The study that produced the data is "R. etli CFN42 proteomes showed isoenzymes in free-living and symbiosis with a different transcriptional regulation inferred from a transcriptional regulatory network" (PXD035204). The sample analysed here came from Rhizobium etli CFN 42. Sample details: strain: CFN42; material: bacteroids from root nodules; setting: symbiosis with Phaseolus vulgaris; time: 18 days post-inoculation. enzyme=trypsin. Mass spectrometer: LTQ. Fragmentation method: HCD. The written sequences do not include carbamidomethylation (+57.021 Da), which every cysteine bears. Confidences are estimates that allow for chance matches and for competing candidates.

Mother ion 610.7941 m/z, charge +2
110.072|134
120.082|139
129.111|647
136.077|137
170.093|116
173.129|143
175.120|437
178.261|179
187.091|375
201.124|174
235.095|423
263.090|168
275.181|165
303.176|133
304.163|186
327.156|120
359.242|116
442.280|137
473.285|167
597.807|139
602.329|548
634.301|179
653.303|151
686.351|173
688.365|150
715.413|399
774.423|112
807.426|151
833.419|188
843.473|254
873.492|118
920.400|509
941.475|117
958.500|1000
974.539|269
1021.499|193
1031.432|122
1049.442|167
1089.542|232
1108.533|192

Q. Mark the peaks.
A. {"y1": 175.120, "y3": 359.242, "y4": 473.285, "y5": 602.329, "y6": 715.413, "y7": 843.473, "y8": 958.500, "y9": 1089.542, "b2": 263.090, "y8-NH3": 941.475, "a2": 235.095}

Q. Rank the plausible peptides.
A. MMDQIENLAR - high

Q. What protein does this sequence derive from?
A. Hypothetical conserved protein (RHE_CH03798, Q2K3P0), residues 593 to 602.

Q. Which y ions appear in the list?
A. y1, y3, y4, y5, y6, y7, y8 and y9.

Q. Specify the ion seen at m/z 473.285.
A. The peak at m/z 473.285 is the ion y4, which here means the last 4 residues (NLAR), charge 1+.